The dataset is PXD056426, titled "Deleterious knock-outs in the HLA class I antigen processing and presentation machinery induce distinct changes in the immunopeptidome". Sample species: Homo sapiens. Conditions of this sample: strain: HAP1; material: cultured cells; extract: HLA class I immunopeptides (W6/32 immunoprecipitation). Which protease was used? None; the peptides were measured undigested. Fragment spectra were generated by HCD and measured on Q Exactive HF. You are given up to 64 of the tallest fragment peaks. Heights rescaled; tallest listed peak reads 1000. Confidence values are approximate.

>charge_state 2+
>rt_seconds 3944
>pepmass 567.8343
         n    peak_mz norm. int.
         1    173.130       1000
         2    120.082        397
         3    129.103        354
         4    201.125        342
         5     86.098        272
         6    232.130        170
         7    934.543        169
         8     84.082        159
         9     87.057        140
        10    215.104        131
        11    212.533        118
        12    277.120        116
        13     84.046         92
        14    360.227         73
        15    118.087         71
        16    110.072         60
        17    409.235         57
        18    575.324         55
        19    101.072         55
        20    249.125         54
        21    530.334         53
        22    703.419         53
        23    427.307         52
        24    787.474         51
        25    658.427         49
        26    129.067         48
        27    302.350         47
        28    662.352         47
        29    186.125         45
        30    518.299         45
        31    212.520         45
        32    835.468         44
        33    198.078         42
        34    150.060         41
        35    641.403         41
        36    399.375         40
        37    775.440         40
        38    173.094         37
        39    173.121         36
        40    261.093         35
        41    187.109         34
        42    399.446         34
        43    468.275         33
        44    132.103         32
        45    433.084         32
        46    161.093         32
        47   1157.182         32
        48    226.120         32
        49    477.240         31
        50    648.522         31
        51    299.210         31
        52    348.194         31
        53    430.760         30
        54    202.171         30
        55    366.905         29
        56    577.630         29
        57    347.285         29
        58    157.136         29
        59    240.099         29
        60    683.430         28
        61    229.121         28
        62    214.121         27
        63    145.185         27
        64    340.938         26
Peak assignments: 84.05 (imm. E-H2O) | 84.08 (imm. K-NH3) | 86.10 (imm. L/I) | 87.06 (imm. N) | 118.09 (y1) | 120.08 (imm. F) | 173.13 (a2) | 186.13 (int(KG)) | 201.13 (b2) | 214.12 (y2-H2O) | 215.10 (y2-NH3) | 232.13 (y2) | 249.13 (int(FE-CO)) | 277.12 (int(FE)) | 299.21 (int(KGL)) | 348.19 (b3) | 360.23 (y3) | 427.31 (int(KGLK)) | 477.24 (b4) | 518.30 (int(LFEK)) | 530.33 (y5) | 641.40 (y6-NH3) | 658.43 (y6) | 662.35 (b6) | 775.44 (b7) | 787.47 (y7) | 934.54 (y8)
Peptide: SLFEKGLKNV (confidence 99%)
Modified residues: none
Molecular formula: C52H87N13O15
Calculated monoisotopic mass: 1133.6445 Da
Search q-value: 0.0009
Order taken from the database: S1-L2